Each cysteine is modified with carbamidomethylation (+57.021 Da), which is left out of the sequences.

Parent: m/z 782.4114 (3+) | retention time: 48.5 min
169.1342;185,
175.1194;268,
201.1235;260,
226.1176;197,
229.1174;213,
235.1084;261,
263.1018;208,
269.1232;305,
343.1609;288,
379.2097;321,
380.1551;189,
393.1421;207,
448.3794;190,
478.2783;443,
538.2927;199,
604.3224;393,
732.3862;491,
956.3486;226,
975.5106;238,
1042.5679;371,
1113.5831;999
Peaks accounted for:
175.1194 → y1 +R
604.3224 → y5
732.3862 → y6 +Q
1113.5831 → y10
975.5106 → b8
269.1232 → internal PGN
343.1609 → internal NDL
393.1421 → internal YND
Peptide call: KYNDLLLDKEPGNLQAMNLR, 0.90
Mods: none
Chemical formula: C102H169N29O32S
Calculated mass: 2344.2209 Da
Bond coverage: 5 of 19
Residues the ladder does not order: K1-D8, K9-E10, P11-L14, A16-L19

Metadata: The sample was sourced from Madurella mycetomatis. Mycelia grown 7 days in iron-deplete medium, ground in liquid nitrogen, SDS lysis, FASP tryptic digest; 250 ng peptides on Dionex RSLCnano with Q Exactive, 2 h 13 min gradient, Top15 DDA; Proteome Discoverer search. Sample details: strain: MM55; material: mycelia; treatment: iron limitation; time: 7 days; medium: iron-deplete yeast nitrogen base with glucose and glutamine, pH 6.5; extract: SDS lysate, FASP tryptic digest. The digestion used trypsin. For these measurements the instrument was Q Exactive and fragmentation was done by HCD.